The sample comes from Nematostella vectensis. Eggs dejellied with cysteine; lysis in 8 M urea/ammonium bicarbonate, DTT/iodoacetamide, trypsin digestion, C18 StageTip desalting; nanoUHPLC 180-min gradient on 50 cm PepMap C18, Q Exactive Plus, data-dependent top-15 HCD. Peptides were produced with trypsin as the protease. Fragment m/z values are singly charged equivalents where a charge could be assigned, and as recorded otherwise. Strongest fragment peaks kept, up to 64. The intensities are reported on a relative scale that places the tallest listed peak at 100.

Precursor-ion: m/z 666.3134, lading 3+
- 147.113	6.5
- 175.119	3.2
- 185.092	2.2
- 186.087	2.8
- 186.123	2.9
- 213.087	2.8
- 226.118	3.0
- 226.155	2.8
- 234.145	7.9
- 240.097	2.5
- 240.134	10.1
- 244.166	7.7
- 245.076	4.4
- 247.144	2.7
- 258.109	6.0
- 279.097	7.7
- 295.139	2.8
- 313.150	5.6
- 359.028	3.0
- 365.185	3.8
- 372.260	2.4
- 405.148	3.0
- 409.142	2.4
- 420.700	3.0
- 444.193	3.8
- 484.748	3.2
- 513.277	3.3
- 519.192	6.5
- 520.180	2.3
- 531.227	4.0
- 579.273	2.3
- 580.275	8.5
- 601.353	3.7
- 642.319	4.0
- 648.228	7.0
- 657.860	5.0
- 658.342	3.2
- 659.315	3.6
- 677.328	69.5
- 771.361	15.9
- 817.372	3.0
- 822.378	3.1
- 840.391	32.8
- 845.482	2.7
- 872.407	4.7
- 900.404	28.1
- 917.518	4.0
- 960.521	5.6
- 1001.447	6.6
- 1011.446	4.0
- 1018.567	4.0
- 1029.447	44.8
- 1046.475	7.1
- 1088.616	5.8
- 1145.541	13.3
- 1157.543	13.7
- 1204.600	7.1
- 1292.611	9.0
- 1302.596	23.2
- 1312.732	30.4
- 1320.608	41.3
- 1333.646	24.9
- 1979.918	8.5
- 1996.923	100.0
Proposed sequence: AAVRDEEEEKYPSQMSK - very high
Formula: C83H133N23O32S | Theoretical neutral mass: 1995.9208 Da | Error: -1.2 ppm | Matched intensity: 67% | Bond coverage: 11 of 16 | Protein's organism: Nematostella vectensis | Precursor neutral mass: 1995.918 Da | Residues whose order the peaks leave open: A1-D5, S13-Q14
Interpreted peaks:
y(1): 147.113
PS internal: 185.092
y(2): 234.145
DE internal: 245.076
b(6)-NH3²⁺: 313.150
y(3): 365.185
y(7)²⁺: 420.700
PSQM internal: 444.193
y(8)²⁺: 484.748
b(5): 513.277
b(10)²⁺: 579.273
y(5): 580.275
b(6): 642.319
y(6)-H2O: 659.315
y(6): 677.328
b(7): 771.361
y(7)-H2O: 822.378
y(7): 840.391
a(8): 872.407
b(8): 900.404
a(9): 1001.447
b(9): 1029.447
b(10): 1157.543
a(11): 1292.611
b(11)-H2O: 1302.596
b(11): 1320.608
precursor: 1996.923